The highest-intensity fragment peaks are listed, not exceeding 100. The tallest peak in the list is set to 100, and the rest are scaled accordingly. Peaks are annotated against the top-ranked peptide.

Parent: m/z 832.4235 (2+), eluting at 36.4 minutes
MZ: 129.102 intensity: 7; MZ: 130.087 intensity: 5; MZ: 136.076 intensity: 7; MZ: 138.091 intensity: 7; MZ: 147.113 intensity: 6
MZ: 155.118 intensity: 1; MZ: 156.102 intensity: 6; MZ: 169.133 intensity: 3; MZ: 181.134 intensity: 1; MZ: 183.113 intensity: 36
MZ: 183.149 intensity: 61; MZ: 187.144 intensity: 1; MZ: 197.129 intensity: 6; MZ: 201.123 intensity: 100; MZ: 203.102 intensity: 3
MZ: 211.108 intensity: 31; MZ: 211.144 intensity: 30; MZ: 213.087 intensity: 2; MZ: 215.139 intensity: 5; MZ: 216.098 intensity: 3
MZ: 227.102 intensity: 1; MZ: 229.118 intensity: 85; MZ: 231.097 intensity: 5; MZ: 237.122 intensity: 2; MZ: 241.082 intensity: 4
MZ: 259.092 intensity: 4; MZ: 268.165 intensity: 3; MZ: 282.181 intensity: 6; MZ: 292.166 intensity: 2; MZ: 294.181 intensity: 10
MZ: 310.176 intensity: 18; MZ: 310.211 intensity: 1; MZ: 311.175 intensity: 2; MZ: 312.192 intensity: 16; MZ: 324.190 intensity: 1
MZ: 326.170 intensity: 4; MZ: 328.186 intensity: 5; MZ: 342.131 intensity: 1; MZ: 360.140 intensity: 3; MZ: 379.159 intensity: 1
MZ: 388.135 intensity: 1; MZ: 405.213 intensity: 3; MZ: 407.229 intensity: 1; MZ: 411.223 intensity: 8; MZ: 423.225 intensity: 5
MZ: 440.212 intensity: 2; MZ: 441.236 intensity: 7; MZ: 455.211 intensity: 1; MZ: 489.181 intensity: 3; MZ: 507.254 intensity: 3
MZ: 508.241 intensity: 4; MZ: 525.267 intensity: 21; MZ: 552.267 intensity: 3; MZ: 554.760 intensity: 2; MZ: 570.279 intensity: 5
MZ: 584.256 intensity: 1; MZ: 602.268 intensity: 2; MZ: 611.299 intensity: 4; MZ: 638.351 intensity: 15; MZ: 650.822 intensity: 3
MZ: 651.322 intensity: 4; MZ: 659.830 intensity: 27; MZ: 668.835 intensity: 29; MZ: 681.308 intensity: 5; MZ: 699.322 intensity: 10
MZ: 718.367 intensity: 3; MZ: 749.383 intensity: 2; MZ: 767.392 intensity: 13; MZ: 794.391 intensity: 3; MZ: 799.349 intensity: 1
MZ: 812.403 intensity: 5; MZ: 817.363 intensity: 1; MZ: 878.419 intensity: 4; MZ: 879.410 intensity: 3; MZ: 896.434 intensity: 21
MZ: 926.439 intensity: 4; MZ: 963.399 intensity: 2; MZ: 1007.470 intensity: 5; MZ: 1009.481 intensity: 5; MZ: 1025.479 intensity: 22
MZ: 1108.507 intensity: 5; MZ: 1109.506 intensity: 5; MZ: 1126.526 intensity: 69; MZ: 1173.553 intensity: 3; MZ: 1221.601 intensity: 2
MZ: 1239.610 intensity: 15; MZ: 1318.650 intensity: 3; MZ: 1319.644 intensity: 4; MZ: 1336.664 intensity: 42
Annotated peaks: y1-H2O at 129.102; y1-NH3 at 130.087; immonium Y at 136.076; y1 at 147.113; internal VP-CO at 169.133; internal PL-CO at 183.149; internal LT-CO at 187.144; internal VP at 197.129; a2 at 201.123; internal TE-CO at 203.102; b2-H2O at 211.108; internal PL at 211.144; internal TE-H2O at 213.087; internal LT at 215.139; internal NT at 216.098; b2 at 229.118; internal TE at 231.097; internal EE-H2O at 241.082; internal EE at 259.092; y2-H2O at 292.166; internal PLT-H2O at 294.181; y2 at 310.176; internal VPL at 310.211; internal PLT at 312.192; b3 at 328.186; internal TEE-H2O at 342.131; internal TEE at 360.140; internal NTY at 379.159; internal EEE at 388.135; b4-H2O at 407.229; y3 at 411.223; y7-NH3^2 at 440.212; internal PLTE at 441.236; internal TEEE at 489.181; y4-H2O at 507.254; y4-NH3 at 508.241; y4 at 525.267; y9-H2O^2 at 554.760; internal PLTEE at 570.279; y10-H2O^2 at 611.299; y5 at 638.351; y11-H2O^2 at 659.830; y11^2 at 668.835; internal PLTEEE at 699.322; y12^2 at 718.367; y6-H2O at 749.383; y6 at 767.392; y7-H2O at 878.419; y7-NH3 at 879.410; y7 at 896.434; y8-H2O at 1007.470; y8 at 1025.479; y9-H2O at 1108.507; y9-NH3 at 1109.506; y9 at 1126.526; y10-H2O at 1221.601; y10 at 1239.610; y11-H2O at 1318.650; y11-NH3 at 1319.644; y11 at 1336.664
First choice: EVVPLTEEEINTYK (0.99)
Calculated mass: 1662.8352 Da | Mass error: -1.7 ppm | Cleavages seen: 12 of 13 | Source protein: Beta-Ala-His dipeptidase (CNDP1, Q96KN2) | Residues whose order the peaks leave open: E1-V2

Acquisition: The sample material stems from Homo sapiens. For these spectra the fragmentation method was HCD.